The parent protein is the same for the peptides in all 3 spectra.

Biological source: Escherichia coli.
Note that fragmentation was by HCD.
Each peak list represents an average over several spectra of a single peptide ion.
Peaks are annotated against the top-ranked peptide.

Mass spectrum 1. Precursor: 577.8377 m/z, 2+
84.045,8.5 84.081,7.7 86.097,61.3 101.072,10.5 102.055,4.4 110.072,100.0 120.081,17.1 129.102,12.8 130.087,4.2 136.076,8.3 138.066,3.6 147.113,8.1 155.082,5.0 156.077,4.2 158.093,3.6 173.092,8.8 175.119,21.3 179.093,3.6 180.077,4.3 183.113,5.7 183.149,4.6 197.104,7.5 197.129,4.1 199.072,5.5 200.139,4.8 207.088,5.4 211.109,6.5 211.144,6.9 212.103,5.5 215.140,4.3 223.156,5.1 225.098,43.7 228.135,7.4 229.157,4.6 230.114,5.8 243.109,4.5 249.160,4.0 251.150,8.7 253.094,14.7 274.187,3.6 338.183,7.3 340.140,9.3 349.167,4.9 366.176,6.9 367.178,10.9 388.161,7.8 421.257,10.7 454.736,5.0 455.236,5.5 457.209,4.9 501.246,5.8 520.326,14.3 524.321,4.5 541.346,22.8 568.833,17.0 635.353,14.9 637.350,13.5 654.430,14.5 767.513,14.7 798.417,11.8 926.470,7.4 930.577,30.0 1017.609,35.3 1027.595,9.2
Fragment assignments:
175.119: y1+ +R
541.346: y5+
654.430: y6+ +L
767.513: y7+ +I
930.577: y8+ +Y
1017.609: y9+ +S
225.098: b2+ +HS
388.161: b3+ +Y
501.246: b4+ +I
158.093: y1-NH3+
524.321: y5-NH3+
207.088: b2-H2O+
197.104: a2+
568.833: precursor-H2O++
183.149: internal LP-CO
197.129: internal PV
211.144: internal LP
86.097: immonium L/I
110.072: immonium H
136.076: immonium Y
Call: HSYILPVLGR
Estimated probability: 0.99

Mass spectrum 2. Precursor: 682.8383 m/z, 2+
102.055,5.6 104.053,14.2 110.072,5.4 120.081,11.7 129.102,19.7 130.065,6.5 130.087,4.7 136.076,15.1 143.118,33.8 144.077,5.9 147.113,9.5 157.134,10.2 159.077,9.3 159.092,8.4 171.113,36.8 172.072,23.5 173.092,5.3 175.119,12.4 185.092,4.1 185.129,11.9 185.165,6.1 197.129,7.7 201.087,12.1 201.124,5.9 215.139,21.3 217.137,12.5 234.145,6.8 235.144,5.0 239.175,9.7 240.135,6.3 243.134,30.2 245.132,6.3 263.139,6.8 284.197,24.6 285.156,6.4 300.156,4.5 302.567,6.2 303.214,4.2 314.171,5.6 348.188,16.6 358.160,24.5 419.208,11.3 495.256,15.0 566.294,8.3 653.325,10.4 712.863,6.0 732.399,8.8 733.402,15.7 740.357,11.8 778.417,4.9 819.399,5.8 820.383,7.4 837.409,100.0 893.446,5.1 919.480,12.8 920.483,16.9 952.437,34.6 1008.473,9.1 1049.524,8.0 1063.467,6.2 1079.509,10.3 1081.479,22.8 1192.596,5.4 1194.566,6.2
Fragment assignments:
147.113: y1+ +K
234.145: y2+ +S
348.188: y3+ +N
495.256: y4+ +F
566.294: y5+ +A
653.325: y6+ +S
740.357: y7+ +S
837.409: y8+ +P
419.208: y8++
952.437: y9+ +D
1081.479: y10+ +E
1194.566: y11+ +L
171.113: b2+ +GL
284.197: b3+ +L
129.102: y1-H2O+
130.087: y1-NH3+
819.399: y8-H2O+
820.383: y8-NH3+
1063.467: y10-H2O+
143.118: a2+
159.077: internal SA
185.092: internal PS
215.139: internal LE-CO
243.134: internal LE
358.160: internal LED
102.055: immonium E
120.081: immonium F
Call: GLLEDPSSAFNSK
Estimated probability: 0.99

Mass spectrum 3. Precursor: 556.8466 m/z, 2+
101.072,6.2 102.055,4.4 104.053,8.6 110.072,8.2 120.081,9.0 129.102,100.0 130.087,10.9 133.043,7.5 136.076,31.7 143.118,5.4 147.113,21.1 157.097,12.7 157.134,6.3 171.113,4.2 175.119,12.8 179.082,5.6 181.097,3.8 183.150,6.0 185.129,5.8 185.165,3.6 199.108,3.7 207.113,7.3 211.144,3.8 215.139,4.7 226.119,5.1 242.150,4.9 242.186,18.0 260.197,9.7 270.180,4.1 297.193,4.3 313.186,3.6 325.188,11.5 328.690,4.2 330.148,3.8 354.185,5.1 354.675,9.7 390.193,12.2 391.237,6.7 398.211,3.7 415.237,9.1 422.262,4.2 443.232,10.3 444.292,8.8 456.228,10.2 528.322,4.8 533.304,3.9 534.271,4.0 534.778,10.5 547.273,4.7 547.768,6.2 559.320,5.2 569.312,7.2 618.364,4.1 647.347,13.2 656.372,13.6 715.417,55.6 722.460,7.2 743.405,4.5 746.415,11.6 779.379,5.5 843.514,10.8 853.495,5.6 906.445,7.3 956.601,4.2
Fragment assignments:
147.113: y1+ +K
260.197: y2+ +L
391.237: y3+ +M
618.364: y6+ +AGV
715.417: y7+ +P
843.514: y8+ +K
422.262: y8++
956.601: y9+ +L
157.097: b2+ +GV
270.180: b3+ +L
722.460: b8+
853.495: b9+ +M
130.087: y1-NH3+
129.102: a2+
242.186: a3+
226.119: internal PAG
297.193: internal KPA
325.188: internal PAGV
456.228: internal PAGVM
569.312: internal PAGVML
104.053: immonium M
Call: GVLKPAGVMLK
Estimated probability: 0.99

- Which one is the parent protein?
  Protein YdeP (ydeP, P77561).

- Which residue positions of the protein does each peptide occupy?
  HSYILPVLGR (503-512), GVLKPAGVMLK (539-549), GLLEDPSSAFNSK (629-641).

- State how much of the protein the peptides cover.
  That is 34 of 759 residues, so 4%.